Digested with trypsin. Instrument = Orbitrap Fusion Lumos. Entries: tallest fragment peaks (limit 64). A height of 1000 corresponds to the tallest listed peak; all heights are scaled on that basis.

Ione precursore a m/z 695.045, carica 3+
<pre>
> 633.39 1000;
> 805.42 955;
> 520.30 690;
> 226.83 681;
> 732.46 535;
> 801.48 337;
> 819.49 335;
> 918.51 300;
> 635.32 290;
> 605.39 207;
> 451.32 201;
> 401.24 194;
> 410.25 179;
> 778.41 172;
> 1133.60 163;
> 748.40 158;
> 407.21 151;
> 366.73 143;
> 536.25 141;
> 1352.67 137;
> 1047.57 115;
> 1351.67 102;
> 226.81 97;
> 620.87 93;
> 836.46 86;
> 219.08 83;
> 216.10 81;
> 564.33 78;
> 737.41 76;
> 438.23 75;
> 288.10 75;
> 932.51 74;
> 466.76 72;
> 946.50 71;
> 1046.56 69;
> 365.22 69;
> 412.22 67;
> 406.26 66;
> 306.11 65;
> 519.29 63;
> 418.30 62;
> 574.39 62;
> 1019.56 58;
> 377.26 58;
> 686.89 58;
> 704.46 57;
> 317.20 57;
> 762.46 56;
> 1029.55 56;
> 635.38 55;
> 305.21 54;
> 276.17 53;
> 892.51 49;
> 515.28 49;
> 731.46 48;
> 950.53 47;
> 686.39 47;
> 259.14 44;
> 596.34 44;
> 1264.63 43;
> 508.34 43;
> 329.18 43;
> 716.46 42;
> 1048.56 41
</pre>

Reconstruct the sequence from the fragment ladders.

Precursor neutral mass is 2082.113 Da (m/z 695.045, charge state 3+).

In the y series, reading runs from the C-terminus and begins at water plus a proton (19.018):
y2 276.17: +257.15 = a mass that would fit R + T
y3 407.21: +131.04 = M
y4 536.25: +129.04 = E
y5 635.32: +99.07 = V
y6 748.40: +113.08 = L/I
y7 805.42: +57.02 = G
y8 918.51: +113.09 = L/I
y9 1046.56: +128.05 = Q
y10 1133.60: +87.04 = S
y11 1264.63: +131.03 = M
y12 1351.67: +87.04 = S
End of the y ladder to MH+: 731.45 = an unassigned stretch

The b ladder begins at 1.007 (a proton) and is read from the N-terminus:
b1 406.26: +405.25 = T with the terminal +304.21
b2 520.30: +114.04 = N
b3 633.39: +113.09 = L/I
b4 732.46: +99.07 = V
b5 819.49: +87.03 = S
b6 950.53: +131.04 = M

Reading, N- to C-terminus: [+304.2071]-TNLVSMSQLGLVEM<257.15> (unresolved stretches are given as masses). I and L are not distinguished.

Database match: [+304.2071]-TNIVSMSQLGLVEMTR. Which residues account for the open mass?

TR accounts for the 257.15 gap (calc. 257.149).
The peptide's calculated mass is 2082.114 Da.

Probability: 99%
Fragment annotation:
216.10	internal SQ
219.08	internal SM
259.14	y2-NH3
276.17	y2
288.10	internal SMS-H2O
305.21	tag ion
306.11	internal SMS
329.18	internal SQL
406.26	b1
407.21	y3
520.30	b2
536.25	y4
605.39	a3
633.39	b3
635.32	y5
704.46	a4
732.46	b4
748.40	y6
801.48	b5-H2O
805.42	y7
819.49	b5
918.51	y8
932.51	b6-H2O
950.53	b6
1019.56	b7-H2O
1046.56	y9
1133.60	y10
1264.63	y11
1351.67	y12
1352.67	y12 M+1